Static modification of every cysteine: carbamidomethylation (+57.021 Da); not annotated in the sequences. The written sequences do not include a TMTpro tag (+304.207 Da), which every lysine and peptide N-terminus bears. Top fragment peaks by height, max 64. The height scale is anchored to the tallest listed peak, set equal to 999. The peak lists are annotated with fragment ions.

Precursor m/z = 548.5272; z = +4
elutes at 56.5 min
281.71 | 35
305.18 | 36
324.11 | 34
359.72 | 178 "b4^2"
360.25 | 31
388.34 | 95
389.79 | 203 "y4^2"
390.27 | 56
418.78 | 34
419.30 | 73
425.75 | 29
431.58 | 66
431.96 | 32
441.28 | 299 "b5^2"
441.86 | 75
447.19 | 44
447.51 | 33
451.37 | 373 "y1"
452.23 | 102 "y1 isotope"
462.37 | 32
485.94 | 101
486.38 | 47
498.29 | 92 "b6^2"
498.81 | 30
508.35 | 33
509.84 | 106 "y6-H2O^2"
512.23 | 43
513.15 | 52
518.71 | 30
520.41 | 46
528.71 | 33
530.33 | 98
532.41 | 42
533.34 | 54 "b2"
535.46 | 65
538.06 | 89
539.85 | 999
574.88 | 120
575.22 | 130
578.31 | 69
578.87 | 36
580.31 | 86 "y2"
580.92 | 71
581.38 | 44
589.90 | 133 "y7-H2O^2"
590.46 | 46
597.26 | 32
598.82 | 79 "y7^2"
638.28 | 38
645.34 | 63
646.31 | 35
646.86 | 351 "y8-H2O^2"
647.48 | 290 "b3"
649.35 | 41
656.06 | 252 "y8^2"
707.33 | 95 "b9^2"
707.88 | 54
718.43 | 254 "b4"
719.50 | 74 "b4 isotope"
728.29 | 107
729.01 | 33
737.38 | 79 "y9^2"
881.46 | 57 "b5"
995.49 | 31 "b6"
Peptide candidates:
#1 DINAYNCEEPTEK | 99%
Formula: C81[13C]14H149N19[15N]4O33S
Monoisotopic mass: 2190.0760 Da
Precursor error: +1.7 ppm
Bond coverage: 8 of 12
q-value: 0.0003
Protein: Peroxiredoxin-6 (PRDX6, P30041)
Taxon: Homo sapiens
Observed mass: 2190.080 Da
Order taken from the database: D1-I2, C7-E9, P10-T11

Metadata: The origin of the sample is Homo sapiens. Conditions of this sample: material: cultured cells; mixed conditions: mesothelioma patient-derived cell lines 7T, 8T, 13T and healthy primary control cells. Enzymatic digestion was performed using trypsin. Instrument: Orbitrap Fusion Lumos, CID. Fragments were measured at unit resolution, so match them within 0.5 m/z.